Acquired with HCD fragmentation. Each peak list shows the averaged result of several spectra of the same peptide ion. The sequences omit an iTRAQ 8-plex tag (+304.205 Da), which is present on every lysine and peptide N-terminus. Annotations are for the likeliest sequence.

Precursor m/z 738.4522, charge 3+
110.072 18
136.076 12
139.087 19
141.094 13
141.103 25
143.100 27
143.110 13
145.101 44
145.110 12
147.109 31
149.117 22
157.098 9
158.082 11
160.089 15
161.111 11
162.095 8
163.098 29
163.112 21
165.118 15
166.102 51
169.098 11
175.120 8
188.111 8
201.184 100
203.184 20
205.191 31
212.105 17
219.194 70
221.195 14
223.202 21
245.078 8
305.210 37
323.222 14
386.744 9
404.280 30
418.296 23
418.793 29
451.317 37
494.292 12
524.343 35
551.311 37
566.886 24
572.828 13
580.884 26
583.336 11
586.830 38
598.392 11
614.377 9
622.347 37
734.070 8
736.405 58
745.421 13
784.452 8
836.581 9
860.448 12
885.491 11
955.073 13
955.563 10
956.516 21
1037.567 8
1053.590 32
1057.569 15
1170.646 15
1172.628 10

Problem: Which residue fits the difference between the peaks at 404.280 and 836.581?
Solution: Gap of 432.301 observed, consistent with residue mass 432.300 for lysine (K) with an iTRAQ 8-plex tag.

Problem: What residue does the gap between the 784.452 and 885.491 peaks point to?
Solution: The residue matching the gap of 101.039 is threonine (T), residue mass 101.048.

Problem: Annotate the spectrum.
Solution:
mz,ion
451.317,y1
598.392,y2
784.452,y4
885.491,y5
1053.590,y7
404.280,b1
836.581,b2
418.793,b2++
524.343,b4++
580.884,b5++
305.210,intact tag

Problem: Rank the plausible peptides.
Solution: VKPNIPATGEFK (99%)

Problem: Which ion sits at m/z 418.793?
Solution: What appears at m/z 418.793 is b2++, namely the first 2 residues (VK), charge 2+.